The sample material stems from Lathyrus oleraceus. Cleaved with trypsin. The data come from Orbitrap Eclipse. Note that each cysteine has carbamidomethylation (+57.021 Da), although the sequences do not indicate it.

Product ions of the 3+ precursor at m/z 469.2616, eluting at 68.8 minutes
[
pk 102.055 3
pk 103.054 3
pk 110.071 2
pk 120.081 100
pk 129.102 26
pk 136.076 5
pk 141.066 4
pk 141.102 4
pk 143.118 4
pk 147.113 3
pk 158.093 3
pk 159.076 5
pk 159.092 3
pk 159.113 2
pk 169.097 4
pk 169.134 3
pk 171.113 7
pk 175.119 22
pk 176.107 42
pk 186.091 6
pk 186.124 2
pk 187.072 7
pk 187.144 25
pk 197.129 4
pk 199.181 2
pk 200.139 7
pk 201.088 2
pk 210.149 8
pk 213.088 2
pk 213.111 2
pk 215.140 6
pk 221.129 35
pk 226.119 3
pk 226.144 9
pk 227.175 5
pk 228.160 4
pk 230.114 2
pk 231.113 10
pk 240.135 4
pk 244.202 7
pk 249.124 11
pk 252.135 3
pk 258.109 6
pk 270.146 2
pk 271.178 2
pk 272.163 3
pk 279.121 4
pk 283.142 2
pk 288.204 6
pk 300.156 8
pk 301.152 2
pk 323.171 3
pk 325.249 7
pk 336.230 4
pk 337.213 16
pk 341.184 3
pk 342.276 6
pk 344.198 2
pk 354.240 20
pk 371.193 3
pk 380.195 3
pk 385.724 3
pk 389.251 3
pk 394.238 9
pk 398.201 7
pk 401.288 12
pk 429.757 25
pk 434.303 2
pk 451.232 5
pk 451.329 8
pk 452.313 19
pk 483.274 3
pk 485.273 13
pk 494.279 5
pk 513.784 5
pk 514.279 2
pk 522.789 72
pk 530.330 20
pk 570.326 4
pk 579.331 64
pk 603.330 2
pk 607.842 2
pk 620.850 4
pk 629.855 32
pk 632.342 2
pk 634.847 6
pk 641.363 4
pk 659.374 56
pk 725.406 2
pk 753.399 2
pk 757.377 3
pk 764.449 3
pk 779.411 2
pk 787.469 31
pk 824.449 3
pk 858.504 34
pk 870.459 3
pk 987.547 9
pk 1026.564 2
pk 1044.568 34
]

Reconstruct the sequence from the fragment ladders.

Precursor m/z 469.2616, charge 3+, neutral mass 1404.763 Da.

y ladder, read from the C-terminal end, beginning with water plus a proton (19.018):
y1 175.119: +156.101 = R
y2 288.204: +113.085 = L/I
y3 401.288: +113.084 = L/I
y4 530.330: +129.042 = E
y5 659.374: +129.044 = E
y6 787.469: +128.095 = K
y7 858.504: +71.035 = A
y8 987.547: +129.043 = E
y9 1044.568: +57.021 = G
MH+ minus the last y ion: 361.20 = an unresolved gap

Partial sequence: (361.20 Da)GEAKEELLR. Mass does not tell L from I, so L stands for either.

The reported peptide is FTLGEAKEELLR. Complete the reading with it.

- FTL: calculated 361.200, observed 361.20
Total: 1404.761 Da calculated, 1404.763 Da from the precursor.

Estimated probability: 99%
Annotated peaks: 102.055 [immonium E]; 120.081 [immonium F]; 143.118 [internal-LG-CO]; 158.093 [y1-NH3]; 159.076 [internal-GE-CO]; 171.113 [internal-LG]; 175.119 [y1]; 187.072 [internal-GE]; 187.144 [internal-TL-CO]; 197.129 [internal-TL-H2O]; 199.181 [internal-LL-CO]; 200.139 [internal-AK]; 201.088 [internal-EA]; 215.140 [internal-TL]; 221.129 [a2]; 227.175 [internal-LL]; 231.113 [b2-H2O]; 249.124 [b2]; 258.109 [internal-GEA]; 271.178 [y2-NH3]; 272.163 [internal-TLG]; 288.204 [y2]; 300.156 [internal-LGE]; 344.198 [b3-H2O]; 371.193 [internal-LGEA]; 385.724 [y6-NH3++]; 394.238 [y6++]; 401.288 [y3]; 429.757 [y7++]; 485.273 [y8-H2O++]; 494.279 [y8++]; 513.784 [y9-H2O++]; 514.279 [y9-NH3++]; 522.789 [y9++]; 530.330 [y4]; 570.326 [y10-H2O++]; 579.331 [y10++]; 620.850 [y11-H2O++]; 629.855 [y11++]; 641.363 [y5-H2O]; 659.374 [y5]; 787.469 [y6]; 858.504 [y7]; 987.547 [y8]; 1026.564 [y9-H2O]; 1044.568 [y9]